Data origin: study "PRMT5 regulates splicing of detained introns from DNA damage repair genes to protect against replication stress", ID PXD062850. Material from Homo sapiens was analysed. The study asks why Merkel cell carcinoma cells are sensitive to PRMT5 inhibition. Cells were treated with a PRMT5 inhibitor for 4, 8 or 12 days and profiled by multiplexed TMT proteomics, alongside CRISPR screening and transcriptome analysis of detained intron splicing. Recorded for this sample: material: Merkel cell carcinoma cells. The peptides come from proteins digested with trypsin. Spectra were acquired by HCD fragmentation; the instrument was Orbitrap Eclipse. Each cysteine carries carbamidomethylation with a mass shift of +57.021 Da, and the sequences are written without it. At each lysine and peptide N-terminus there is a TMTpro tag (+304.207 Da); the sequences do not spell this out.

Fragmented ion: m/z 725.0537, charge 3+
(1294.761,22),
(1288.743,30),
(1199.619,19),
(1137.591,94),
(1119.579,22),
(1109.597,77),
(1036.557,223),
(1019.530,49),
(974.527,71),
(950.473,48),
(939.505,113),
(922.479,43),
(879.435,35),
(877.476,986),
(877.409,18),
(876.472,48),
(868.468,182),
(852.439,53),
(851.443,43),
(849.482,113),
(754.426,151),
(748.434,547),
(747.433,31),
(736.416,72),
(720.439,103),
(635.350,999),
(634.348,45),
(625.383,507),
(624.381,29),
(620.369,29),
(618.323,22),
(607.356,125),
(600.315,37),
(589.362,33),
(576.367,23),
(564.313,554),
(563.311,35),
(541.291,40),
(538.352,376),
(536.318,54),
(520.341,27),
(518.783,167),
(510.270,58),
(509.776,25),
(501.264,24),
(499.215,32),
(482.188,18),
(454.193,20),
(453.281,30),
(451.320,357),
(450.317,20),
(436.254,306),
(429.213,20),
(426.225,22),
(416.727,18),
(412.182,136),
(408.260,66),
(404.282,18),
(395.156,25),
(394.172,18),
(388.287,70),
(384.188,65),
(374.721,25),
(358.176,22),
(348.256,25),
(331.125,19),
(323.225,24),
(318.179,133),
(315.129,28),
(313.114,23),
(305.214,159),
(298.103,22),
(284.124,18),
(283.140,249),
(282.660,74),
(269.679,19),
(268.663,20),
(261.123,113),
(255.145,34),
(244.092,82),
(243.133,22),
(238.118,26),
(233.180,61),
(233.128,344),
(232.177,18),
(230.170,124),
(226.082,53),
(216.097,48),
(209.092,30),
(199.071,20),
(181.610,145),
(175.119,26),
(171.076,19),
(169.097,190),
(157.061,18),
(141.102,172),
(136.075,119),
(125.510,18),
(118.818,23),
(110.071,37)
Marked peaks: b3+ at 635.350, b5+ at 877.476, b2+ at 564.313, b4+ at 748.434, y3+ at 625.383, y2+ at 538.352, y1+ at 451.320, internal PY-CO at 233.128, b1+ at 436.254, internal PAN at 283.140, y7+ at 1036.557, internal PA at 169.097, y5+ at 868.468, internal PA-CO at 141.102, y7++ at 518.783, tag ion at 305.214, y4+ at 754.426, internal PANE at 412.182, a3+ at 607.356, imm Y at 136.075, y6+ at 939.505, internal PY at 261.123, a5+ at 849.482, a4+ at 720.439, b7+ at 1137.591, internal NE at 244.092, a7+ at 1109.597, y4-H2O+ at 736.416, b6+ at 974.527, a1+ at 408.260, y7-NH3++ at 510.270, a2+ at 536.318, internal NE-H2O at 226.082, y7-NH3+ at 1019.530, internal NE-CO at 216.097, y6-NH3+ at 922.479, y5-NH3+ at 851.443, y8++ at 600.315, internal PANES at 499.215, internal ANE at 315.129, y2-H2O+ at 520.341, y7-H2O++ at 509.776, internal NES-H2O at 313.114, b7-H2O+ at 1119.579, b3-NH3+ at 618.323, internal PYP at 358.176, y5-NH3++ at 426.225, internal LE at 243.133, internal PYPA at 429.213, y2++ at 269.679, internal NES at 331.125, y8+ at 1199.619
Candidates, best first:
#1 MQALEPYPANESSK, 99%
Modifications: only the fixed ones | Formula: C83[13C]14H155N19[15N]4O30S | Calculated monoisotopic mass: 2172.1382 Da | Precursor mass error: +0.5 ppm | Intensity explained: 83% | Bond coverage: 13 of 13 | From protein: mRNA cap guanine-N(7) methyltransferase (RNMT, O43148) | Location: 415-428